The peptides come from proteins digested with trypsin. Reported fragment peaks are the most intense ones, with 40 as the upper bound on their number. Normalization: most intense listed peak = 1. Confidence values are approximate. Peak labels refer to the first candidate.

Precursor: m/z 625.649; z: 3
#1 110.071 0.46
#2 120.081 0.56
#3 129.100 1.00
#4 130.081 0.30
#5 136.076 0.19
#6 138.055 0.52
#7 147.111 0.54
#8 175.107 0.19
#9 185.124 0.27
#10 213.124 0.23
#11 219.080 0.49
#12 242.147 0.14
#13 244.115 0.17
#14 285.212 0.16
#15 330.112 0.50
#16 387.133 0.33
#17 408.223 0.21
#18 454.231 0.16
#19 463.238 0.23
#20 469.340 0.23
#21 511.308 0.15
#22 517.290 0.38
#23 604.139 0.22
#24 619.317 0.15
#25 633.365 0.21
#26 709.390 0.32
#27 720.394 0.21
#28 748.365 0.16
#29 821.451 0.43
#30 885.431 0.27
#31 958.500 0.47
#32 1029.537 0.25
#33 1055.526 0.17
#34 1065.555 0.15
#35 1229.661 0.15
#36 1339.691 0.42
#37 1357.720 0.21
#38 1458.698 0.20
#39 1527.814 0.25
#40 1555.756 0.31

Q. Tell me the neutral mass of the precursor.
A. Result 1873.925 Da; calc: (m/z − 1.00728) × 3.

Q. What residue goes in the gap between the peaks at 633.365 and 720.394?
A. With a residue mass of 87.032, serine (S) matches the gap of 87.029.

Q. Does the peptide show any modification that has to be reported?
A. Yes. Modification list: oxidation on M3.

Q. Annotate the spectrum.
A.
120.081	immonium F
147.111	y1
330.112	b3-18
958.500	y8
110.071	immonium H
821.451	y7
1339.691	y12-18
387.133	b4-18
1029.537	y9
1527.814	y14
633.365	y5
1357.720	y12
720.394	y6
454.231	b5-64
1229.661	y11

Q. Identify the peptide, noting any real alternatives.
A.
- EAM[Oxidation]GIQSLAHTSPEFIK: confident
Probable second peptide in the scan: AM[Oxidation]VPSGASTGIHEALEMR (3+, m/z 624.97): b2 219.080, y6 748.365, y7 885.431, y9 1055.526, y14 1458.698, y15 1555.756